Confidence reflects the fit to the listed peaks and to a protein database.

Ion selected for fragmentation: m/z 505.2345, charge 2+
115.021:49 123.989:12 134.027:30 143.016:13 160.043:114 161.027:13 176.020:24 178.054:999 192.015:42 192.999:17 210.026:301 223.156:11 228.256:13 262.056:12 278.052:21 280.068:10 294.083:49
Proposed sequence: EQDDYALR
How sure: 60%
Runners-up: other (40%)
Labelled peaks: none made

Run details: Species sampled: Temnothorax nylanderi. The digestion used trypsin. The peptide ions were fragmented by HCD; the mass spectrometer was Q Exactive HF.